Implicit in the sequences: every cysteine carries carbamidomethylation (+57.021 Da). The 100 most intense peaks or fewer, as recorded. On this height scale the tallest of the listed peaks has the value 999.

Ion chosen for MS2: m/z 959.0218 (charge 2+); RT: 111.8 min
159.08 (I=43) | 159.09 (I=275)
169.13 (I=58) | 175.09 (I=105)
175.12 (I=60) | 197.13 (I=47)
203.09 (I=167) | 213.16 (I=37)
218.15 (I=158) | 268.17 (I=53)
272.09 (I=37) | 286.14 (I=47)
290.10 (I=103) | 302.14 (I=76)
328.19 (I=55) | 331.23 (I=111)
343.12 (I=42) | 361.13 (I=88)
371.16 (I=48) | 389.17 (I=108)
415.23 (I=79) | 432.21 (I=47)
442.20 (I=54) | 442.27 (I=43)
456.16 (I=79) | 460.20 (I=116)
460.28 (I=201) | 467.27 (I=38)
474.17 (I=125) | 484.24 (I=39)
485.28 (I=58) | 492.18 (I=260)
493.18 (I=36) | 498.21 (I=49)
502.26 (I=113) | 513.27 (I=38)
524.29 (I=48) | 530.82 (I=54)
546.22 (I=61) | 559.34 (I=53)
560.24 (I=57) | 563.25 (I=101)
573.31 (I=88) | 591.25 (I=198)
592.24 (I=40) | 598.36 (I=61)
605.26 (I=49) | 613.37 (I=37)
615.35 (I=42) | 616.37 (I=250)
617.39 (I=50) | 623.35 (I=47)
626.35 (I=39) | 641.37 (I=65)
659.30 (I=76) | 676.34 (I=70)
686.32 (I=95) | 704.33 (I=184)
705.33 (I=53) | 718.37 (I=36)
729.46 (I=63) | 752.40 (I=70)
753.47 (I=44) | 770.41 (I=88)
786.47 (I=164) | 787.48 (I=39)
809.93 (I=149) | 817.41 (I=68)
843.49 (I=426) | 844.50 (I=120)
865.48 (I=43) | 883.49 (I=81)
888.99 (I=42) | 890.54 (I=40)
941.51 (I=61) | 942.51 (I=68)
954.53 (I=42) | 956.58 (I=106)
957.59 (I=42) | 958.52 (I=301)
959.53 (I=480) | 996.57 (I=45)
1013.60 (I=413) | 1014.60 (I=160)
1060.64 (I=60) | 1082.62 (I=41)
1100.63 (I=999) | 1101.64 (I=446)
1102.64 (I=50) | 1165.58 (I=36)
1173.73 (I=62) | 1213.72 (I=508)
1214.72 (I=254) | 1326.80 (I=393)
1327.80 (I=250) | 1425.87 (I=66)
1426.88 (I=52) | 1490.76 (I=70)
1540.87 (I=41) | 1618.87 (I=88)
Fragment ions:
| m/z | ion |
|---|---|
| 218.15 | y2 |
| 331.23 | y3 |
| 460.28 | y4 |
| 559.34 | y5 |
| 616.37 | y6 |
| 786.47 | y8 |
| 843.49 | y9 |
| 956.58 | y10 |
| 1013.60 | y11 |
| 1100.63 | y12 |
| 1213.72 | y13 |
| 1326.80 | y14 |
| 1425.87 | y15 |
| 203.09 | b2 |
| 492.18 | b5 |
| 591.25 | b6 |
| 704.33 | b7 |
| 817.41 | b8 |
| 442.27 | y4-H2O |
| 598.36 | y6-H2O |
| 996.57 | y11-NH3 |
| 1082.62 | y12-H2O |
| 474.17 | b5-H2O |
| 686.32 | b7-H2O |
| 175.09 | a2 |
| 563.25 | a6 |
| 676.34 | a7 |
| 159.08 | internal-AS |
| 213.16 | internal-VL |
| 272.09 | internal-SSD-H2O |
| 286.14 | internal-GVE |
| 290.10 | internal-SSD |
| 302.14 | internal-SDV |
| 328.19 | internal-DVL |
| 389.17 | internal-SSDV |
| 493.18 | b5 iso1 |
| 592.24 | b6 iso1 |
| 705.33 | b7 iso1 |
| 787.48 | y8 iso1 |
| 844.50 | y9 iso1 |
| 957.59 | y10 iso1 |
| 1014.60 | y11 iso1 |
| 1101.64 | y12 iso1 |
| 1102.64 | y12 iso2 |
| 1214.72 | y13 iso1 |
| 1327.80 | y14 iso1 |
| 1426.88 | y15 iso1 |
Best candidate: MASSDVLISGLGGLGVEIAK
How sure: 99%
Modified residues: none; Chemical formula: C83H145N21O28S; Explained intensity: 65%; Bond coverage: 14 of 19; Protein: E1 ubiquitin-activating enzyme (A0A8R2AJ07); Neutral mass: 1916.029 Da; Order not shown by the fragments: M1-A2, S3-D5, G13-L14, A19-K20

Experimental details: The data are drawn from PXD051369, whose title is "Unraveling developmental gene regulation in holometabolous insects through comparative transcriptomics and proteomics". Organism: Bombyx mori. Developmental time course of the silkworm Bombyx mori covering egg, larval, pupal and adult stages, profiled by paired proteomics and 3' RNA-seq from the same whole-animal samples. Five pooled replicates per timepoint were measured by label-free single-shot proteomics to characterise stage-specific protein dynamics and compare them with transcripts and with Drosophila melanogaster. Sample details: material: whole animal; time: egg, freshly laid (white); stage: egg. The digesting enzyme was trypsin. Instrument used: Orbitrap Exploris 480. Fragmentation used: HCD.